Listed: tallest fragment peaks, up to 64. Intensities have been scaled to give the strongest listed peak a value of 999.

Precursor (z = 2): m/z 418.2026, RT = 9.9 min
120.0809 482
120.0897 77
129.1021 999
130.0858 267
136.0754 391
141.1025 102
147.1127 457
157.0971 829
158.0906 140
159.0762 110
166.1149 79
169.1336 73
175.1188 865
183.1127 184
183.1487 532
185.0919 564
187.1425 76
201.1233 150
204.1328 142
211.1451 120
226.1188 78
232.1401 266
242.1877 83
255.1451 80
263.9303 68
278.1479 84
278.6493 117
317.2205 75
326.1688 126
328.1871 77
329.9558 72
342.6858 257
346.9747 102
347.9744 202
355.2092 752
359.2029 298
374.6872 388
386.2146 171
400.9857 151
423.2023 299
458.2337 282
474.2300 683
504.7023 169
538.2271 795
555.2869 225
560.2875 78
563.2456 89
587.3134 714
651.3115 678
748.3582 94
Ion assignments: 175.12 is y1; 423.20 is y3; 538.23 is y4; 651.31 is y5; 748.36 is y6; 374.69 is y6^2+; 185.09 is b2; 158.09 is y1-17; 359.20 is y3-64; 474.23 is y4-64; 587.31 is y5-64; 342.69 is y6-64^2+; 157.10 is a2; 326.17 is PID internal
Likeliest peptide: SPIDTM(+15.99)R (very strong, 99%)
Calculated monoisotopic mass: 834.3906 Da; Backbone bonds with an ion: 5 of 6; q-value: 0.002; Neutral mass: 834.391 Da

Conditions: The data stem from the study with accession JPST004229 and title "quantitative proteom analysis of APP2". This sample is of Arabidopsis thaliana origin. Proteolytic enzyme: trypsin. Spectra were recorded on Orbitrap Exploris 480 using HCD fragmentation.